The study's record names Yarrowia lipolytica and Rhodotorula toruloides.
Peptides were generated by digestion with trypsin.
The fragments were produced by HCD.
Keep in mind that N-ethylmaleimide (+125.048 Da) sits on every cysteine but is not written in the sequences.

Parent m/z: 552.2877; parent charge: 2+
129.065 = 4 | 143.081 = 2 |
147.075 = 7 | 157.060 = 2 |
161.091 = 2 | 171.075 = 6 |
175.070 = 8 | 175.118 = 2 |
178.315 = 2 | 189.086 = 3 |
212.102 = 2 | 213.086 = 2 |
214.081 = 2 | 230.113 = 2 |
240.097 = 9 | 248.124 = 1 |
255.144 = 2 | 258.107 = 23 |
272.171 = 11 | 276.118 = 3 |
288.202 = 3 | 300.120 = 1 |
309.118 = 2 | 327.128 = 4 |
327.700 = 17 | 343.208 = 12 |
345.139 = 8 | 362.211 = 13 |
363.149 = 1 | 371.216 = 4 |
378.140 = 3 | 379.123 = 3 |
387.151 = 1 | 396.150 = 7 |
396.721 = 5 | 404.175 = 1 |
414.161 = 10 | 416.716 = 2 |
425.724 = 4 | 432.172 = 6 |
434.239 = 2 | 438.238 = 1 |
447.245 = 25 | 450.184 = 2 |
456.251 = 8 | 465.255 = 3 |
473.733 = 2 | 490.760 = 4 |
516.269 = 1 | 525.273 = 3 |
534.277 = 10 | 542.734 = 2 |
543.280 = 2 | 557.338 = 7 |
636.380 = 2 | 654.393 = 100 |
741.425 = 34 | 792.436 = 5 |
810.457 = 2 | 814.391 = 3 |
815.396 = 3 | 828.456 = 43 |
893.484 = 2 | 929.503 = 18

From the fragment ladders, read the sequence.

Precursor m/z = 552.2877, charge = 2+, neutral mass = 1102.561 Da.

y ions in order from the C-terminus, measured from water plus a proton (19.018):
y1 175.118: +156.100 = R
y2 272.171: +97.053 = P
y3 343.208: +71.037 = A
y5 557.338: +214.130 = a gap, perhaps L/I + T
y6 654.393: +97.055 = P
y7 741.425: +87.032 = S
y8 828.456: +87.031 = S
y9 929.503: +101.047 = T
Going from the last y ion to the whole peptide (MH+): 174.07 = tentatively S + S

Start at 1.007 (a proton) and follow the b series from the N-terminus:
b2 175.070: +174.063 = tentatively S + S
b3 276.118: +101.048 = T
b4 363.149: +87.031 = S
b5 450.184: +87.035 = S

Sequence with mass gaps: {174.063}TSSP{214.130}APR.

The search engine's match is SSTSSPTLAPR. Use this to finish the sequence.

174.063 = SS (calculated 174.064)
214.130 = TL (calculated 214.132)
The whole peptide comes to 1102.562 Da, against 1102.561 measured.

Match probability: 99%
Explained peaks:
- 147.08: a2
- 157.06: b2-H2O
- 161.09: int ST-CO
- 171.08: int ST-H2O
- 175.07: b2
- 175.12: y1
- 189.09: int ST
- 248.12: a3
- 255.14: y2-NH3
- 258.11: b3-H2O
- 272.17: y2
- 276.12: b3
- 327.70: y6 2+
- 343.21: y3
- 345.14: b4-H2O
- 362.21: y7-H2O 2+
- 363.15: b4
- 371.22: y7 2+
- 432.17: b5-H2O
- 450.18: b5
- 456.25: y9-H2O 2+
- 465.26: y9 2+
- 543.28: precursor-H2O 2+
- 557.34: y5
- 636.38: y6-H2O
- 654.39: y6
- 741.43: y7
- 814.39: b9-H2O
- 815.40: b9-H2O isotope
- 828.46: y8
- 929.50: y9